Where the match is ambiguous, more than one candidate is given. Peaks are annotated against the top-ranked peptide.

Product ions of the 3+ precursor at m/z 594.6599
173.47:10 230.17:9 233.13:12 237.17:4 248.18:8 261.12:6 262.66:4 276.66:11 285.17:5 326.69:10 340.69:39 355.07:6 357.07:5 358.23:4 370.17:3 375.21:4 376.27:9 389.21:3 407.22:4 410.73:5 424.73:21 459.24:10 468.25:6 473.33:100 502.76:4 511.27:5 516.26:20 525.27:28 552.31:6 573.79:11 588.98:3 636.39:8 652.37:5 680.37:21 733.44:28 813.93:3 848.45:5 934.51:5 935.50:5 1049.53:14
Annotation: y1 (376.27); y2 (473.33); y2(2+) (237.17); y3 (636.39); y4 (733.44); y6 (934.51); b1 (358.23); b2 (552.31); b2(2+) (276.66); b3 (680.37); b3(2+) (340.69); b4(2+) (389.21); b5 (848.45); b5(2+) (424.73); b6 (935.50); b6(2+) (468.25); b7 (1049.53); b7(2+) (525.27); b8(2+) (573.79); b6-H2O(2+) (459.24); b7-H2O(2+) (516.26); a3 (652.37); p-NH3(3+) (588.98); PY-CO internal (233.13); PY internal (261.12); PASN internal (370.17); cleaved tag (230.17)
Top candidate: [TMT6plex]-QH[Carbamidomethyl]QPASNPYPK[TMT6plex]
Confidence: good, 90%
Monoisotopic mass: 1780.9626 Da
Precursor error: -2.7 ppm
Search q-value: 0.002
Source protein: Catalase-peroxidase (katG, G0SFS6)
Order not fixed by the main ion series: none

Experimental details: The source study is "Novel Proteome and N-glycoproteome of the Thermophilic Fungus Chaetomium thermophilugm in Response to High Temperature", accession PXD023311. organism=Thermochaetoides thermophila. Protease: trypsin. Recorded with HCD fragmentation (instrument: Q Exactive Plus).